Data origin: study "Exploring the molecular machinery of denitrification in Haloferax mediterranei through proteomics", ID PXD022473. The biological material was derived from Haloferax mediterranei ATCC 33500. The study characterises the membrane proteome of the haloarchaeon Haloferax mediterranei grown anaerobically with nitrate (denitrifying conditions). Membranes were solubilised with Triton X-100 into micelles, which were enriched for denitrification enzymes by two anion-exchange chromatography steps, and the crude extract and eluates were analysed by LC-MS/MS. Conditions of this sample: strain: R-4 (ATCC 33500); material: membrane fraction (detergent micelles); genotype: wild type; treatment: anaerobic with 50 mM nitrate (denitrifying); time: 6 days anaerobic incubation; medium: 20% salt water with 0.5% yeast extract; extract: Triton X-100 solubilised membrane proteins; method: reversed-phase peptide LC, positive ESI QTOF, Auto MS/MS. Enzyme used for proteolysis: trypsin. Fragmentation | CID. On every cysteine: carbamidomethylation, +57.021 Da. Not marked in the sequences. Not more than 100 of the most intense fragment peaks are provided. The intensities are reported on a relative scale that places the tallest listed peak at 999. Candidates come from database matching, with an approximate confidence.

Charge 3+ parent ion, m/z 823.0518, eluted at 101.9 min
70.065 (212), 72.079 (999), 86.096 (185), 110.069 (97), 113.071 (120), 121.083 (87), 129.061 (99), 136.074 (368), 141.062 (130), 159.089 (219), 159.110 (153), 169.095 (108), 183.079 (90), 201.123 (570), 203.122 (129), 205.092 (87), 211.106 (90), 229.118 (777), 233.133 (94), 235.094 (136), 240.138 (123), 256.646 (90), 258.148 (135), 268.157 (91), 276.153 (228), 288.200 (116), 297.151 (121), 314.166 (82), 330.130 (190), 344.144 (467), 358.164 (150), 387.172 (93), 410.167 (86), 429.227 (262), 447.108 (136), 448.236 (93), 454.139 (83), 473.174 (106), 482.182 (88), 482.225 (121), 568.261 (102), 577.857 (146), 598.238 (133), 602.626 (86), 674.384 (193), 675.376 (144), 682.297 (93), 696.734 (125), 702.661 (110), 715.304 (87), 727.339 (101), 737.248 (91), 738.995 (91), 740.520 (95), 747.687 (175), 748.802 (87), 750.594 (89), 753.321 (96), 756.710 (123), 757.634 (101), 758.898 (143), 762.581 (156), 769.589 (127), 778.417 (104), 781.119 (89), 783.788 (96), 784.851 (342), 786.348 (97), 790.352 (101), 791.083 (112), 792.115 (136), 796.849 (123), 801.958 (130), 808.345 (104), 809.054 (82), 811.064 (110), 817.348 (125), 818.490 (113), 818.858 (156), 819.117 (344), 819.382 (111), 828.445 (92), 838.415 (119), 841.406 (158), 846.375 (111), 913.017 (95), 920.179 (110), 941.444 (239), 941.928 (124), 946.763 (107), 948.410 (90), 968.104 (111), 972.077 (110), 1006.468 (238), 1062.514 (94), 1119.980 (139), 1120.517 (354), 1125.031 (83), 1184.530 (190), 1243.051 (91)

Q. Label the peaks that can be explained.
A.
72.079 → V immonium
86.096 → L/I immonium
110.069 → H immonium
136.074 → Y immonium
159.089 → W immonium
201.123 → a2
211.106 → b2-18
229.118 → b2
258.148 → y2-18
276.153 → y2
330.130 → int(EEA)
344.144 → b3
568.261 → y4
682.297 → y5
715.304 → b6
727.339 → y11^2
784.851 → y12^2
786.348 → b7
941.444 → y15^2
941.928 → b16-17^2
1184.530 → y19^2

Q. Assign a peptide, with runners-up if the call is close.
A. VEDLEEALDWYTAHLNYEEK
Conf.: 99%
Next best: nothing close